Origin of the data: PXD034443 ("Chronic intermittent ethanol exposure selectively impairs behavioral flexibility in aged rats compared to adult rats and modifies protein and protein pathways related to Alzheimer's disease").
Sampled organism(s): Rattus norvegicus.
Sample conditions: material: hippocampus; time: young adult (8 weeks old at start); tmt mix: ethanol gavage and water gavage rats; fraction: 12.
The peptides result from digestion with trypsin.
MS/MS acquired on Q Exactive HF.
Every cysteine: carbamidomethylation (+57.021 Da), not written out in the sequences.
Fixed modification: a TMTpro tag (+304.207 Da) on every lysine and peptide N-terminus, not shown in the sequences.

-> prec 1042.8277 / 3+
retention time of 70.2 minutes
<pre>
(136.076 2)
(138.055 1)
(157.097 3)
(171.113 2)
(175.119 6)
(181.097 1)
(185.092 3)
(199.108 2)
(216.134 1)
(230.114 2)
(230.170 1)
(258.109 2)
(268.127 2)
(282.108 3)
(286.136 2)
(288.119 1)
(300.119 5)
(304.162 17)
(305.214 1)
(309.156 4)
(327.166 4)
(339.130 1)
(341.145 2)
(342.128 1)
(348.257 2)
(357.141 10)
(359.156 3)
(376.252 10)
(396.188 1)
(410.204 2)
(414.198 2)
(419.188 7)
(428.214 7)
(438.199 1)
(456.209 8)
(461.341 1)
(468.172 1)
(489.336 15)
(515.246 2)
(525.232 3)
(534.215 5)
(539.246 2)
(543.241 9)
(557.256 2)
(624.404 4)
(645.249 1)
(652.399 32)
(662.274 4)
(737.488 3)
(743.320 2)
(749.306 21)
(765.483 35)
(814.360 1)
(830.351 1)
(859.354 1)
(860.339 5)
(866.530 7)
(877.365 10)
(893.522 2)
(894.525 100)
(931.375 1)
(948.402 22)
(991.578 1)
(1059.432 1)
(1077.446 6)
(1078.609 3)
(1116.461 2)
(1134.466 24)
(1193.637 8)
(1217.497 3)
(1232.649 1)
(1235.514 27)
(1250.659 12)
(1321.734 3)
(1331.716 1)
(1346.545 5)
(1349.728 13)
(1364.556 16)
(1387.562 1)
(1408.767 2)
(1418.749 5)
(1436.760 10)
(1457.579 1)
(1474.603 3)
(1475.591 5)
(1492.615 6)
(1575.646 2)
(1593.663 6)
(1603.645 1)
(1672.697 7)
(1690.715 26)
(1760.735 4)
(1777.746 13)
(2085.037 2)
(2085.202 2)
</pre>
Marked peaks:
894.525 → b5
765.483 → b4
652.399 → b3
1235.514 → y11
1690.715 → y15
1134.466 → y10
948.402 → y8
749.306 → y6
304.162 → y2
1364.556 → y12
489.336 → b2
1777.746 → y16
1349.728 → b10
1250.659 → b9
877.365 → y7
357.141 → internal-PSDG
376.252 → b1
1436.760 → b11
543.241 → internal-PSDGVS
1193.637 → b8
456.209 → internal-PTQE
1672.697 → y15-H2O
866.530 → a5
419.188 → y3
1077.446 → y9
175.119 → y1
1593.663 → y14
1492.615 → y13
1418.749 → b11-H2O
1475.591 → y13-NH3
300.119 → internal-PSD
1346.545 → y12-H2O
534.215 → y4
860.339 → y7-NH3
662.274 → y5
327.166 → internal-PTQ
309.156 → internal-PTQ-H2O
1760.735 → y16-NH3
624.404 → a3
359.156 → internal-TQE
185.092 → internal-PS
1217.497 → y11-H2O
1321.734 → a10
157.097 → internal-GV
1474.603 → y13-H2O
1078.609 → b7
737.488 → a4
282.108 → internal-PSD-H2O
258.109 → internal-QE
557.256 → internal-PTQET
1116.461 → y10-H2O
171.113 → internal-PT-CO
230.114 → internal-TQ
199.108 → internal-PT
414.198 → internal-SPTQ
341.145 → internal-TQE-H2O
1575.646 → y14-H2O
136.076 → imm. Y
348.257 → a1
1408.767 → a11
181.097 → internal-PT-H2O
461.341 → a2
305.214 → cleaved tag
859.354 → y7-H2O
1059.432 → y9-H2O
991.578 → b6
1232.649 → b9-H2O
1331.716 → b10-H2O
288.119 → internal-ETG
645.249 → y5-NH3
931.375 → y8-NH3
Match: ALYLEPSDGVSPTQETGEAQSQDDER (confidence 0.99)
Mods: only the fixed ones
Share of listed intensity explained: 94%
Backbone bonds with an ion: 25 of 25
Protein's organism: Rattus norvegicus
Measured neutral mass: 3125.461 Da
Residues whose order the peaks leave open: none